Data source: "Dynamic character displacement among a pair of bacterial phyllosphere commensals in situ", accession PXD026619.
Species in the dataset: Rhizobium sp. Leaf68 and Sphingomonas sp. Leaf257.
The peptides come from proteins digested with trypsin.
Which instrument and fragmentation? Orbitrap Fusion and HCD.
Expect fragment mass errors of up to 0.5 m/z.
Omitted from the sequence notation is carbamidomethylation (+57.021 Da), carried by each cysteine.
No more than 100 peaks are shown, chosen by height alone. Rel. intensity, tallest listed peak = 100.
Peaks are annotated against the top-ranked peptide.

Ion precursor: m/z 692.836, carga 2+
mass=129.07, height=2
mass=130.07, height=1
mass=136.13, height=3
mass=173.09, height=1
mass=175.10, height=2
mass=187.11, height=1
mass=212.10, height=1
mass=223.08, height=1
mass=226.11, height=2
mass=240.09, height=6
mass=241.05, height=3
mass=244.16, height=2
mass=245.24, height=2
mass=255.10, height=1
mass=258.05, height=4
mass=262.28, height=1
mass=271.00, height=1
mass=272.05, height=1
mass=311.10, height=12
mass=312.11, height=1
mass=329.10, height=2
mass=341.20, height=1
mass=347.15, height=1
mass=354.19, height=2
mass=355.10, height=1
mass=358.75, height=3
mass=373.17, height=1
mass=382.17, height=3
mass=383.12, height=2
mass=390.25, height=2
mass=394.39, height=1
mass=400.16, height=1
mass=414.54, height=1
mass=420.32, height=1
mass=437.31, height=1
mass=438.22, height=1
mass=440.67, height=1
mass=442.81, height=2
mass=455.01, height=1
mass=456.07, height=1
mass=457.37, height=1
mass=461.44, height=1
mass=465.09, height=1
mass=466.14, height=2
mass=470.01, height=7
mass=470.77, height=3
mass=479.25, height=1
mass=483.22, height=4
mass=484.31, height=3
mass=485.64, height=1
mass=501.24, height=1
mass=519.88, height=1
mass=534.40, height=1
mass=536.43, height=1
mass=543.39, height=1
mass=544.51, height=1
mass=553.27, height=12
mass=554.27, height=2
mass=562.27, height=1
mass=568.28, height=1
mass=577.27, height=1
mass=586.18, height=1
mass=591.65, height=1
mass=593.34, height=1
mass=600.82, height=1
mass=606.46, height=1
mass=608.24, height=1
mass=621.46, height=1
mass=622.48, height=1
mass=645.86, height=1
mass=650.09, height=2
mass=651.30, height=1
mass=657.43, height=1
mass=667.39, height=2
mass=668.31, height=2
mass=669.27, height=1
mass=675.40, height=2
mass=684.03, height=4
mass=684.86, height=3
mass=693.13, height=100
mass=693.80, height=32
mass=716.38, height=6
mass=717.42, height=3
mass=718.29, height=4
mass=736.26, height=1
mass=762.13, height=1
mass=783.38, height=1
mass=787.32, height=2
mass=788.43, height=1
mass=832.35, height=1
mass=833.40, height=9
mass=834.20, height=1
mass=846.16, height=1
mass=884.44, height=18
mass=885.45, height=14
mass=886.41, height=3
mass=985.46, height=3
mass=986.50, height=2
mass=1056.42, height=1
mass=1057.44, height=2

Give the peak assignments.
175.10 y(1), 240.09 b(2)-H2O, 258.05 b(2), 311.10 b(3)-H2O, 329.10 b(3), 358.75 y(7)^2+, 382.17 b(4)-H2O, 400.16 b(4), 420.32 y(4), 442.81 y(9)^2+, 483.22 b(5)-H2O, 501.24 b(5), 684.03 p-H2O^2+, 716.38 y(7), 717.42 y(7) isotope, 787.32 y(8), 884.44 y(9), 985.46 y(10), 986.50 y(10) isotope, 1056.42 y(11)

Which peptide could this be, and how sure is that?
EQAATPAPAQGMGR (0.99)